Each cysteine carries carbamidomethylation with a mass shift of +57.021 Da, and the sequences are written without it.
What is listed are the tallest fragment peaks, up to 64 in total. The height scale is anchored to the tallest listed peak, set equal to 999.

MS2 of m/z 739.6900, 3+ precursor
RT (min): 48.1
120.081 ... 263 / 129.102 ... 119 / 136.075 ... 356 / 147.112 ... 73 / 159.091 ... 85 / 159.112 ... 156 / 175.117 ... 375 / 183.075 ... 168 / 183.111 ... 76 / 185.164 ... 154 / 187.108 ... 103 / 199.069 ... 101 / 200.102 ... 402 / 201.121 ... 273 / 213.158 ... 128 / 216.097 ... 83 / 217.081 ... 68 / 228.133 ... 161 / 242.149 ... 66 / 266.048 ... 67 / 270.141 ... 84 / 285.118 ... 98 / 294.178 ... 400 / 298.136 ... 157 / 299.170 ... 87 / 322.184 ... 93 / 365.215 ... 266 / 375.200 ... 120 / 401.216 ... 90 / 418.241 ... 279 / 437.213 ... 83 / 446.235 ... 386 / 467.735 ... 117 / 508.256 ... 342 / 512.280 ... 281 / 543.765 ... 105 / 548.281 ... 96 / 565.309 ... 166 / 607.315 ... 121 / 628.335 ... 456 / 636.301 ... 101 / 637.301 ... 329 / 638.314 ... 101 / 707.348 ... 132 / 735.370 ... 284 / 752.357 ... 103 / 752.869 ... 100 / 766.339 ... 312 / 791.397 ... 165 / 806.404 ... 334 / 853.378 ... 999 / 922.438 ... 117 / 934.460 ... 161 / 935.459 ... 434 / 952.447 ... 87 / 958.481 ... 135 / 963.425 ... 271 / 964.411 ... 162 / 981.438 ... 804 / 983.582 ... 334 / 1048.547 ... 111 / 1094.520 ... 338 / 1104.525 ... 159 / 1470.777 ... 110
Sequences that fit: {"AQLEGHAVQSTLQSEEWFR as its M+1 isotope": "85%"}
PTMs: none | Elemental formula: C97H146N28O32 | Backbone bonds with an ion: 14 of 18 | Protein match: Neurofilament heavy polypeptide (NEFH, P12036) | Taxon: Homo sapiens | Neutral mass: 2216.048 Da (M+1 peak)
Peak assignments: y1 175.117 | y2 322.184 | y3 508.256 | y4 637.301 | y5 766.339 | y6 853.378 | y7 981.438 | y8 1094.520 | y16^2 952.447 | b2 200.102 | b6 636.301 | b7 707.348 | b8 806.404 | b9 934.460 | b9^2 467.735 | y7-H2O 963.425 | y7-NH3 964.411 | b2-NH3 183.075 | b11-H2O 1104.525 | SE-H2O internal 199.069 | QS internal 216.097 | SE internal 217.081 | VQ internal 228.133 | QL internal 242.149 | AVQ internal 299.170 | LEGH internal 437.213 | imm. F 120.081 | imm. W 159.091 | b9 13C 935.459

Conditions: The sample was taken from Homo sapiens. Proteins were proteolysed with trypsin. How were the ions fragmented? By HCD.